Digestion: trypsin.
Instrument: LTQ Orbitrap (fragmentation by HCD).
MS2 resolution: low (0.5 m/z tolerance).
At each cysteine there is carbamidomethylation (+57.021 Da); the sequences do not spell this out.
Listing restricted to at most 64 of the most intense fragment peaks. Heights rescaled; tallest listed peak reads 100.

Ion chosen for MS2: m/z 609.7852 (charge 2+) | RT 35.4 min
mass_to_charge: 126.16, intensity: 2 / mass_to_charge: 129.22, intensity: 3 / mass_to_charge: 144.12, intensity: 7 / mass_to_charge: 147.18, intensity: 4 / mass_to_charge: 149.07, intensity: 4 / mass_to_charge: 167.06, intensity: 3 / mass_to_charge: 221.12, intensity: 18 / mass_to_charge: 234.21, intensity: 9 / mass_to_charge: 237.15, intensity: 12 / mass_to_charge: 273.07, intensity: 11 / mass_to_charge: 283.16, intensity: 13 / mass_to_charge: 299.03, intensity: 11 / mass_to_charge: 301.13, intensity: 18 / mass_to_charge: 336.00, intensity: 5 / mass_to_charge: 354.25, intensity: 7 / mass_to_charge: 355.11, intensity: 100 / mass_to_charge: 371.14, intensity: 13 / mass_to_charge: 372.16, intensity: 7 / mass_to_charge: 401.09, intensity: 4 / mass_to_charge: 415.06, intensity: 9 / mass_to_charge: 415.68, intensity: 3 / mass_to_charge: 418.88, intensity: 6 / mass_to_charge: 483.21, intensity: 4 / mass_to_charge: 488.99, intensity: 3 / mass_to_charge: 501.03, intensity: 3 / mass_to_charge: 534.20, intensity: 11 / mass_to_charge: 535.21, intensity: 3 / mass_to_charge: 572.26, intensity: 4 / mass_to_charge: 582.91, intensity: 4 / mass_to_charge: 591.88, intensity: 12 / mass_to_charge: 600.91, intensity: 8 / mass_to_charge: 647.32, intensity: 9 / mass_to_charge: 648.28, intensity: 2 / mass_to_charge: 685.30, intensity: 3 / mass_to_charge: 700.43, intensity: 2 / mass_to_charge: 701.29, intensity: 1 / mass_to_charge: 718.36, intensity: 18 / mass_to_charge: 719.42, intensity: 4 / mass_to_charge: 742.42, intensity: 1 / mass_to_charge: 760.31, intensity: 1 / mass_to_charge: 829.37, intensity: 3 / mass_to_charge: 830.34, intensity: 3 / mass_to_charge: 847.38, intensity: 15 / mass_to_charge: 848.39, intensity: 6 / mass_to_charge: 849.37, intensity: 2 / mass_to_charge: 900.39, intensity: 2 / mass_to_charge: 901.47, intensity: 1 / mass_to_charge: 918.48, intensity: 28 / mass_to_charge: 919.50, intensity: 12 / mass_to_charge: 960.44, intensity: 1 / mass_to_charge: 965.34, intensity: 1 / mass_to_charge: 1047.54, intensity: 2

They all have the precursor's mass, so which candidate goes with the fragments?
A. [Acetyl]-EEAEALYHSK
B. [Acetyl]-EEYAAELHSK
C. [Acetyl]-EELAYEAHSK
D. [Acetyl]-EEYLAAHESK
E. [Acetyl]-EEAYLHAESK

A - [Acetyl]-EEAEALYHSK. Matches (b and y ions) = 14 for A, 8 for B, 8 for C, 7 for D and 9 for E.

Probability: 85%
What each peak is:
mz,ion
355.11,b(3)-17
918.48,y(8)
718.36,y(6)
301.13,b(2)
847.38,y(7)
371.14,y(3)
283.16,b(2)-18
919.50,y(8) 13C
273.07,a(2)
534.20,y(4)
647.32,y(5)
234.21,y(2)
600.91,precursor-18^2
144.12,a(1)
372.16,b(3)
848.39,b(7)
147.18,y(1)
572.26,b(5)
719.42,y(6) 13C
483.21,b(4)-18
829.37,y(7)-18
685.30,b(6)
501.03,b(4)
535.21,y(4) 13C
129.22,y(1)-18
700.43,y(6)-18
900.39,y(8)-18
648.28,y(5) 13C
849.37,b(7) 13C
1047.54,y(9)